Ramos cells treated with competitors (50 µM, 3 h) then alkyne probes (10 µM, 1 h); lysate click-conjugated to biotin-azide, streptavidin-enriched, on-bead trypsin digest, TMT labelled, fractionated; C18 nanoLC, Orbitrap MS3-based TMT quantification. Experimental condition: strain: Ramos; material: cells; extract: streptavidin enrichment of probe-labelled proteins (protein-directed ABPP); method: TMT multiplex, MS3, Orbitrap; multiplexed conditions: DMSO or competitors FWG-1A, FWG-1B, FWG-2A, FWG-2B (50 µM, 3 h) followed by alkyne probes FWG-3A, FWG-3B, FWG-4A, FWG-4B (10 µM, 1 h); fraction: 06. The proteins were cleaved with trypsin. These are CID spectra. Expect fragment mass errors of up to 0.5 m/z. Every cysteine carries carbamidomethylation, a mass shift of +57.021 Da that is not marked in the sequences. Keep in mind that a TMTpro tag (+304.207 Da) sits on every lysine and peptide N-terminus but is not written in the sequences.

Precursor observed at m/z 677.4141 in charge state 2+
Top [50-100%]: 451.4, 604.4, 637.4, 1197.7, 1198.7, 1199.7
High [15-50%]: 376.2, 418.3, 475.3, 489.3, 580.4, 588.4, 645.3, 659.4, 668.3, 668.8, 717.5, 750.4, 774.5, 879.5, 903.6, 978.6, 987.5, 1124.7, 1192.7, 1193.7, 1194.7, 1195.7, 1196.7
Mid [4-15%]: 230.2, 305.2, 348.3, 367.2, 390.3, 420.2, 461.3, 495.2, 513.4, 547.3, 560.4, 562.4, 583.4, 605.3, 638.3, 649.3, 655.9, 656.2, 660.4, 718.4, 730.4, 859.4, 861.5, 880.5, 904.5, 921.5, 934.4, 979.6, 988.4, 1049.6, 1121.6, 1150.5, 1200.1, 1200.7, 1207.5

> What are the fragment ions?
348.3 (a1) | 376.2 (b1) | 451.4 (y1) | 475.3 (b2) | 562.4 (y2-H2O) | 580.4 (y2) | 604.4 (b3) | 605.3 (b3 iso1) | 637.4 (y3) | 638.3 (y3 iso1) | 668.3 (precursor-H2O^2+) | 717.5 (b4) | 718.4 (b4 iso1) | 750.4 (y4) | 774.5 (b5) | 861.5 (y5-H2O) | 879.5 (y5) | 880.5 (y5 iso1) | 903.6 (b6) | 904.5 (b6 iso1) | 978.6 (y6) | 979.6 (y6 iso1)

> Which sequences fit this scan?
AVELGEK, probability 0.99

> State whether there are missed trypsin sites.
Missed cleavages: none.

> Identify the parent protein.
Ubiquitin carboxyl-terminal hydrolase 7 (USP7, Q93009), residues 928 to 934.

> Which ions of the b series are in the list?
b1, b2, b3, b4, b5 and b6.

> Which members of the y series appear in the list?
y1, y2, y3, y4, y5 and y6.